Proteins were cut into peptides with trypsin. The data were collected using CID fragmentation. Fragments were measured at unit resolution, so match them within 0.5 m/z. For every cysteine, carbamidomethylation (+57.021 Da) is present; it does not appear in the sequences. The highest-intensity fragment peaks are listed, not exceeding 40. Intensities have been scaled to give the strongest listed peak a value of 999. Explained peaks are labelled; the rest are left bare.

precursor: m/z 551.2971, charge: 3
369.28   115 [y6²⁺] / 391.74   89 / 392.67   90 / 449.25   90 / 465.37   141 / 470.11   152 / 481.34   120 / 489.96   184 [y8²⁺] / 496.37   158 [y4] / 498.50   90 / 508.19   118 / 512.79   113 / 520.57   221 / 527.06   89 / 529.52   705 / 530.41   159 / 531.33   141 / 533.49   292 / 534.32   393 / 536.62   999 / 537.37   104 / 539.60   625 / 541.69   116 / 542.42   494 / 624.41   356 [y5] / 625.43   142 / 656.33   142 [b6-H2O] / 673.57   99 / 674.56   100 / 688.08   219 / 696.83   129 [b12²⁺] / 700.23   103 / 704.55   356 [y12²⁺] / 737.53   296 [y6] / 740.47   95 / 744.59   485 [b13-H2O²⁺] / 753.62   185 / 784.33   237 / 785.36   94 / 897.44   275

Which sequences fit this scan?
EDSARDQLLQHVIK, probability 0.99

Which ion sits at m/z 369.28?
The annotation at m/z 369.28 is y6²⁺, which stands for the last 6 residues (LQHVIK), charge 2+.